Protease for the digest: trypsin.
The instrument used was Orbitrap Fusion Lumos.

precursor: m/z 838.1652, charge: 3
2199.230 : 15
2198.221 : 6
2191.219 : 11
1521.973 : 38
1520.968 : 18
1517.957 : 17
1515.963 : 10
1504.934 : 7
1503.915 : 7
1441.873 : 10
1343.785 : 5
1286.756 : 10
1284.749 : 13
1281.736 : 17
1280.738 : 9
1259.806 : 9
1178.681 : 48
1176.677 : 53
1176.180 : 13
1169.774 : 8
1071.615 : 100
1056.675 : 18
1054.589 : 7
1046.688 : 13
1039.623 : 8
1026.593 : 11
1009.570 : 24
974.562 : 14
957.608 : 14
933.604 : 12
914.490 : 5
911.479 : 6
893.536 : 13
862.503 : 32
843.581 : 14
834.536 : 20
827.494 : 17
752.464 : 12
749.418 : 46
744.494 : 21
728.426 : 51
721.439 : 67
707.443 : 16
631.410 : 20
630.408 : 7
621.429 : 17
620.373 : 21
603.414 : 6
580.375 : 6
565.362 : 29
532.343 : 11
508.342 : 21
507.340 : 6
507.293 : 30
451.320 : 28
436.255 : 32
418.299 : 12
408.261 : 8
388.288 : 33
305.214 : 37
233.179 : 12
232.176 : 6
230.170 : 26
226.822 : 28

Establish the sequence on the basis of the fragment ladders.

The precursor's neutral mass is 2511.474 Da, given m/z 838.1652 and charge 3+.

y-ion series, C-terminus onward, starting at 19.018 (water plus a proton):
y1 451.320: +432.302 = K(+304.21)
y2 565.362: +114.042 = N
y3 728.426: +163.064 = Y
y4 827.494: +99.068 = V
y5 974.562: +147.068 = F
y6 1071.615: +97.053 = P
y7 1503.915: +432.300 = K(+304.21)
From the final y ion to the full peptide (MH+): 1008.57 = residues not identified by this step

From the N-terminus, the b series, with one proton (1.007) as its origin:
b1 436.255: +435.248 = M with the terminal +304.21
b2 507.293: +71.038 = A
b3 620.373: +113.080 = L/I
b4 749.418: +129.045 = E
b5 862.503: +113.085 = L/I
b6 1009.570: +147.067 = F
b7 1441.873: +432.303 = K(+304.21)

Sequence matched: (+304.21)-MALELFK(+304.21)PFVYNK(+304.21) (theoretical mass 2511.475 Da). The mass differences alone cannot distinguish L from I.

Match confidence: 0.99
What each peak is: 305.21 [cleaved tag] | 408.26 [a1] | 436.26 [b1] | 451.32 [y1] | 507.29 [b2] | 565.36 [y2] | 580.38 [internal FK(+304.21)] | 620.37 [b3] | 721.44 [b7^2] | 728.43 [y3] | 749.42 [b4] | 752.46 [y7^2] | 827.49 [y4] | 862.50 [b5] | 974.56 [y5] | 1009.57 [b6] | 1054.59 [y6-NH3] | 1071.62 [y6] | 1441.87 [b7] | 1503.92 [y7]
Another precursor seems to contribute: (+304.21)-LNVLVNVLGK(+304.21) [z=2] - 508.34 [y2] | 532.34 [b2] | 621.43 [y3] | 631.41 [b3] | 744.49 [b4] | 834.54 [y5] | 933.60 [y6] | 957.61 [b6] | 1046.69 [y7] | 1056.68 [b7] | 1259.81 [y9]